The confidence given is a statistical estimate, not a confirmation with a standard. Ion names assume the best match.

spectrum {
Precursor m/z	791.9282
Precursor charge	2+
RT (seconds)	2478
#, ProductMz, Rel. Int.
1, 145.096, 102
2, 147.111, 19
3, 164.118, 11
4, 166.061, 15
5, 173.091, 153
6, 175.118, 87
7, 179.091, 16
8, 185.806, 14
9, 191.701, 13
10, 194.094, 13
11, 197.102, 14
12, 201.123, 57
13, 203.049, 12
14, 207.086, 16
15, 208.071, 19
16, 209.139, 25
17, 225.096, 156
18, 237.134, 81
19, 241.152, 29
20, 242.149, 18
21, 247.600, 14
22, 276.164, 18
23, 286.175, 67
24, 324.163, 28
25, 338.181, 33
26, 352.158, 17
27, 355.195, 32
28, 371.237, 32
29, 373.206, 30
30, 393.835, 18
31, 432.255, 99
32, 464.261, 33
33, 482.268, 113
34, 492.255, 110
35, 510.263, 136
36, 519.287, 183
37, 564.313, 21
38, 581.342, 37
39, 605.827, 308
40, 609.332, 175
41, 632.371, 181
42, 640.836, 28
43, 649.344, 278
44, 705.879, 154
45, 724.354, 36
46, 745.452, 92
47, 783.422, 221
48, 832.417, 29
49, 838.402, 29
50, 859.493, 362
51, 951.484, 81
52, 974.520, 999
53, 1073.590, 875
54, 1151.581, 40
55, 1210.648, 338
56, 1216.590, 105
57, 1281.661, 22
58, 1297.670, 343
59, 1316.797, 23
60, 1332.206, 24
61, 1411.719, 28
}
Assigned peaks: y1 +R = 175.118; y2 +T = 276.164; y4 +GV = 432.255; y5 +S = 519.287; y6 +I = 632.371; y7 +L = 745.452; y8 +N = 859.493; y9 +D = 974.520; y10 +V = 1073.590; y11 +H = 1210.648; y11++ = 605.827; y12 +S = 1297.670; y12++ = 649.344; y13++ +L = 705.879; b2 +TA = 173.091; b3 +L = 286.175; b4 +S = 373.206; b5 +H = 510.263; b6 +V = 609.332; b7 +D = 724.354; b8 +N = 838.402; b9 +L = 951.484; y12-NH3++ = 640.836; b4-H2O = 355.195; b5-H2O = 492.255; a2 = 145.096; a5 = 482.268; internal SH-CO = 197.102; internal LS = 201.123; internal SH-H2O = 207.086; internal HV-CO = 209.139; internal SH = 225.096; internal HV = 237.134; internal SHV = 324.163; internal LSH = 338.181; internal HVD = 352.158
Plausible peptides:
- TALSHVDNLISGVTR	0.99
Elemental formula: C67H115N21O23
Share of listed intensity explained: 88%
Bond coverage: 12 of 14

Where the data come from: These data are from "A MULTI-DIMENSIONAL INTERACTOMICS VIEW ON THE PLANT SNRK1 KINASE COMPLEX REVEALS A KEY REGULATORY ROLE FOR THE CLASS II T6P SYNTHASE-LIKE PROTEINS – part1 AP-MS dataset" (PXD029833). Organism of origin: Arabidopsis thaliana. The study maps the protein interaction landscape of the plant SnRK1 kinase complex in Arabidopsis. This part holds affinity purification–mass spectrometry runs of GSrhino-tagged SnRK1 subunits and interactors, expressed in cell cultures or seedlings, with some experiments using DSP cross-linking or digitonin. The peptides result from digestion with trypsin.